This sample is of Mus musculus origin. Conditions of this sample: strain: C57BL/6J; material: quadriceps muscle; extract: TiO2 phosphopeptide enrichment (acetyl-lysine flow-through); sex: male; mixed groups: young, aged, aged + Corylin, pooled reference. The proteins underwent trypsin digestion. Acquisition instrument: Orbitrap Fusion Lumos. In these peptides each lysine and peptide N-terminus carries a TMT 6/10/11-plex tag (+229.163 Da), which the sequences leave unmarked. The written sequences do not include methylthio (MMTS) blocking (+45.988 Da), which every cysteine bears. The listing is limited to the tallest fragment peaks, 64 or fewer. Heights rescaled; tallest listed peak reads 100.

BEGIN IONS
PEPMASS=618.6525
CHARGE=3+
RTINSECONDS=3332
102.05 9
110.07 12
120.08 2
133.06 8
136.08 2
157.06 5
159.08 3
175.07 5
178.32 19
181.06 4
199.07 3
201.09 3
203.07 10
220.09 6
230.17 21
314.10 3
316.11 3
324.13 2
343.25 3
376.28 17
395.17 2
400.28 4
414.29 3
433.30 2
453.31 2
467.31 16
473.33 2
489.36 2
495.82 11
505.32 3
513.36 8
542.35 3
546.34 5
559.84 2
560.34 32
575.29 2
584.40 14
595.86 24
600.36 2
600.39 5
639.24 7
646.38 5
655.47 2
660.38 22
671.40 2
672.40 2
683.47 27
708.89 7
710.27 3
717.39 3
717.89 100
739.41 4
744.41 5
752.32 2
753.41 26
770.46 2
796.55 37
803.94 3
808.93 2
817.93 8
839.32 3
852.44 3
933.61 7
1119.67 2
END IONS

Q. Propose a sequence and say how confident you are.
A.
  LGIAVIHGEAQDAESD, 0.99

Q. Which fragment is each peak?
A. 102.05: imm(E), 110.07: imm(H), 203.07: y(2)-H2O, 230.17: cleaved tag, 316.11: internal DAE, 324.13: internal HGE, 343.25: b(1), 395.17: internal HGEA, 400.28: b(2), 467.31: b(7)++, 495.82: b(8)++, 513.36: b(3), 560.34: b(9)++, 584.40: b(4), 595.86: b(10)++, 655.47: a(5), 683.47: b(5), 708.89: b(12)-NH3++, 717.39: b(12)++, 744.41: b(13)-NH3++, 796.55: b(6), 808.93: b(14)-NH3++, 852.44: b(15)-NH3++, 933.61: b(7), 1119.67: b(9)

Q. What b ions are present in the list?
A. b1, b2, b3, b4, b5, b6, b7, b8, b9, b10 and b12.

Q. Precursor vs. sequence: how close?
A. Theoretical m/z 618.6529; mass error -0.7 ppm.

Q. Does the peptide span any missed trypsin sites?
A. Missed sites: 0.

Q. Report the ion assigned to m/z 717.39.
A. The peak at m/z 717.39 is assigned to b(12)++, which represents the first 12 residues (LGIAVIHGEAQD), charge 2+.